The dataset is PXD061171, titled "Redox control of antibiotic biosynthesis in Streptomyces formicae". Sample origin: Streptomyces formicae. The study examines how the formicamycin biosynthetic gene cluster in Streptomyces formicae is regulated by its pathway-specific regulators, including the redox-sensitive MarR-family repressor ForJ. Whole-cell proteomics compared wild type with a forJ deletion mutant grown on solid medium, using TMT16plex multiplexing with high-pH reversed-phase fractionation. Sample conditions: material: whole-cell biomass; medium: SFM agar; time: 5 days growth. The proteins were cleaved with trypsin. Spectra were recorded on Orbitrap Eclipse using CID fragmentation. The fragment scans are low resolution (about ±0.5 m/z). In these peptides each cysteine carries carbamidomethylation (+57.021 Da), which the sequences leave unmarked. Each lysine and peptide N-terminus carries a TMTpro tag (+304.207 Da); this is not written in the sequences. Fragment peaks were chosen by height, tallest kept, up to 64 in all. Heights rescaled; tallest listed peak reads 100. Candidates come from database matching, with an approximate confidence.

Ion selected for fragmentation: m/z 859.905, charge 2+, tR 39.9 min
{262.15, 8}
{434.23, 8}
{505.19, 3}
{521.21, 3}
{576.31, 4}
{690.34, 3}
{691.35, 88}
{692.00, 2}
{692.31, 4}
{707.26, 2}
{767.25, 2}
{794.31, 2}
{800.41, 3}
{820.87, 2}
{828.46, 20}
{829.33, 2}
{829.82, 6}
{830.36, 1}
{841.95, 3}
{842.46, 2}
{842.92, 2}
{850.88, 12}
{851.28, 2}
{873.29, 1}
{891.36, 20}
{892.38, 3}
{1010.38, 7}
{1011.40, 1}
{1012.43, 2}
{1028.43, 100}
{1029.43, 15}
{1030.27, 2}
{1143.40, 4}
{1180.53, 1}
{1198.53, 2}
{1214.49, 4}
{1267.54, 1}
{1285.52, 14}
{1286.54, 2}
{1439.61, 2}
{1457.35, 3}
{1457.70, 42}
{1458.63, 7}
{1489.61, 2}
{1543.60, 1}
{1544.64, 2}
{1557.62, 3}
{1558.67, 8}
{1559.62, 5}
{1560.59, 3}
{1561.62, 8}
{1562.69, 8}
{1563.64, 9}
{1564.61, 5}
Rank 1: EAADHPSWSGDSR - 99%
Modifications: only the fixed ones
Formula: C66[13C]7H108N20[15N]2O26
Theoretical neutral mass: 1717.7981 Da
Intensity explained: 82%
Source protein: TolB protein (KY5_0227c, A0A291Q171)
Protein positions: 595-607
Order not shown by the fragments: S9-D11
Peak annotations: y_9 at 1028.43 | b_4 at 691.35 | b_11 at 1457.70 | y_8 at 891.36 | b_5 at 828.46 | y_9 M+1 at 1029.43 | y_12 at 1285.52 | p-H2O^2 at 850.88 | b_1 or y_4 at 434.23 | y_2 at 262.15 | y_9-H2O at 1010.38 | b_11 M+1 at 1458.63 | y_11 at 1214.49 | y_10 at 1143.40 | b_3 at 576.31 | y_8 M+1 at 892.38 | b_2 at 505.19 | y_6-NH3 at 690.34 | y_5 at 521.21 | a_5 at 800.41 | y_7 at 794.31 | y_6 at 707.26 | b_8 at 1198.53 | b_12 at 1544.64 | b_11-H2O at 1439.61 | y_12 M+1 at 1286.54 | b_5 M+1 at 829.33 | b_7 at 1012.43 | b_8-H2O at 1180.53